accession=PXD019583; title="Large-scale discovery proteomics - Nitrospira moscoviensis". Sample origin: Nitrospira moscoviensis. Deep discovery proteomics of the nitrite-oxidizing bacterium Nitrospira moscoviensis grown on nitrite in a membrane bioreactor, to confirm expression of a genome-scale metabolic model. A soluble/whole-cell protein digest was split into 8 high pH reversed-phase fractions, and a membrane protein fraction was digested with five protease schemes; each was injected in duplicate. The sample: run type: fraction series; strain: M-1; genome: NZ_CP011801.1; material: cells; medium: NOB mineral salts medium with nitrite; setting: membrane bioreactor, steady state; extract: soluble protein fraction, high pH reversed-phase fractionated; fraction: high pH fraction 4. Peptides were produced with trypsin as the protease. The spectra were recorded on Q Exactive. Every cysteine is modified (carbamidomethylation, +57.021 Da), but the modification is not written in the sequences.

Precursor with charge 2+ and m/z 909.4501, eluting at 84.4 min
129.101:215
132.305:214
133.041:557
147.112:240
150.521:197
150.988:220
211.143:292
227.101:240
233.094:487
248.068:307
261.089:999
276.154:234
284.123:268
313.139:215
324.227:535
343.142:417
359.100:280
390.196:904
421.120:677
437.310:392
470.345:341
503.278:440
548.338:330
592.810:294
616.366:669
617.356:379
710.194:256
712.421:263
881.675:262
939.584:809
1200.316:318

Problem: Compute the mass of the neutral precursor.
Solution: Computed: 1816.886 Da. Method: (m/z − 1.00728) × 2.

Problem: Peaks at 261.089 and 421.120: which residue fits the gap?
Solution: Spacing 160.031 -> cysteine (C) with carbamidomethylation, residue mass 160.031.

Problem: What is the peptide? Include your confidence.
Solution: MECSLEEPLILINEK - almost certain, 99%

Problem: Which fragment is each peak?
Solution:
mz,ion
147.112,y1+
276.154,y2+
390.196,y3+
503.278,y4+
616.366,y5+
939.584,y8+
261.089,b2+
421.120,b3+
129.101,y1-H2O+
712.421,y6-NH3+
233.094,a2+
211.143,internal-PL
227.101,internal-EP
248.068,internal-CS
324.227,internal-PLI
437.310,internal-PLIL
133.041,C(cam) immonium